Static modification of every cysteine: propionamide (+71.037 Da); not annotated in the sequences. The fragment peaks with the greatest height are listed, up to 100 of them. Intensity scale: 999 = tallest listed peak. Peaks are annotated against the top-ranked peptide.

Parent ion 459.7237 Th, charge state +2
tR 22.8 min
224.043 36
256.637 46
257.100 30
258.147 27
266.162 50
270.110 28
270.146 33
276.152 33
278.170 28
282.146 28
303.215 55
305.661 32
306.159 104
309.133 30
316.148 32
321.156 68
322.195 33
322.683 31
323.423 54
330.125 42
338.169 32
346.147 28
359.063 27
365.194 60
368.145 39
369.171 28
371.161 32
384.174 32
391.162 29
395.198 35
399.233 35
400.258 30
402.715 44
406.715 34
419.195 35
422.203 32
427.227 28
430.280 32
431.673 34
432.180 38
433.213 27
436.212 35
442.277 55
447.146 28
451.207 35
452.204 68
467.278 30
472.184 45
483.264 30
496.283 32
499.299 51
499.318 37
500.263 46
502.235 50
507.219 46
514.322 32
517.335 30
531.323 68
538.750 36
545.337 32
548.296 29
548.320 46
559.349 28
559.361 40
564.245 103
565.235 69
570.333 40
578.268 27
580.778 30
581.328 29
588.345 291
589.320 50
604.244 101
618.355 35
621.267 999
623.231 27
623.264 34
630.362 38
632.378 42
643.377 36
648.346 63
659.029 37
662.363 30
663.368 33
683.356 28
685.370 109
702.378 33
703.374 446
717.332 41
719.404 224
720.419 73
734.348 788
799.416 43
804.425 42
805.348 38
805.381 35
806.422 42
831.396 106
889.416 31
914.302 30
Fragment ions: 306.159 [y2+]; 564.245 [y4+]; 621.267 [y5+]; 734.348 [y6+]; 831.396 [y7+]; 604.244 [y5-NH3+]; 717.332 [y6-NH3+]; 451.207 [p-NH3++]
Possible peptides: {"SPLGEEMR": "98%"}
Elemental formula: C37H63N11O14S | Mass error: +5.6 ppm | Intensity explained: 34% | Cleavages seen: 5 of 7 | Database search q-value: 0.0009 | Peptide ends: one end was not made by the enzyme | Residues whose order the peaks leave open: M7-R8

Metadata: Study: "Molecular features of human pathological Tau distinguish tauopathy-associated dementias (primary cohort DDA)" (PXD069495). Taxon: Homo sapiens. Sample conditions: material: cerebral cortex; clinical group: chronic traumatic encephalopathy; extract: sarkosyl-insoluble fraction. The protease used was trypsin. Tandem mass spectra were obtained on timsTOF Pro.